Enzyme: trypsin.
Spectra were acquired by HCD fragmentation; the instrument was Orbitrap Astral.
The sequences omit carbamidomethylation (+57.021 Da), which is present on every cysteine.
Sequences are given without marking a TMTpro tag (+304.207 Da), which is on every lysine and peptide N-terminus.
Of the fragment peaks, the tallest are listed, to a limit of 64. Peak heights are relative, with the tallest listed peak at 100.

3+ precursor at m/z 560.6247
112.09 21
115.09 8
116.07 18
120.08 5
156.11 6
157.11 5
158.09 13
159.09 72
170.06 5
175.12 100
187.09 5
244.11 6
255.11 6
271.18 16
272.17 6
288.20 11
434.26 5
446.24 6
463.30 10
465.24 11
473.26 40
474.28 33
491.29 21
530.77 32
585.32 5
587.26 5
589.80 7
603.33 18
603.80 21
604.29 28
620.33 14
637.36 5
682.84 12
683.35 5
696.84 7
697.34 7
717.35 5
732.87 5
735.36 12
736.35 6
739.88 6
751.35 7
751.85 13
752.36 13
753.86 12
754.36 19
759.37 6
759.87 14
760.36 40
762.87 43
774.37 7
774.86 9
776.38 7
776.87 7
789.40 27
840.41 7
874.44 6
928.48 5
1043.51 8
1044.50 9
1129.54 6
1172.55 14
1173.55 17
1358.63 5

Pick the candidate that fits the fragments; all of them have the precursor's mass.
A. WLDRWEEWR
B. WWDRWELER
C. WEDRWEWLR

C - WEDRWEWLR. The b and y ions that match come to 2 for A, 2 for B and 13 for C.

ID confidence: very strong, 99%
Labelled peaks: 175.12 y1, 288.20 y2, 474.28 y3, 603.33 y4, 789.40 y5, 473.26 y6^2, 530.77 y7^2, 491.29 b1, 620.33 b2, 735.36 b3, 446.24 b4^2, 603.80 b6^2, 696.84 b7^2, 157.11 y1-H2O, 158.09 y1-NH3, 271.18 y2-NH3, 585.32 y4-H2O, 928.48 y6-NH3, 1043.51 y7-NH3, 1172.55 y8-NH3, 717.35 b3-H2O, 874.44 b4-NH3, 463.30 a1, 587.26 int(EDRW), 112.09 imm. R-NH3, 159.09 imm. W, 604.29 b6^2+i, 697.34 b7^2+i, 1173.55 y8-NH3+i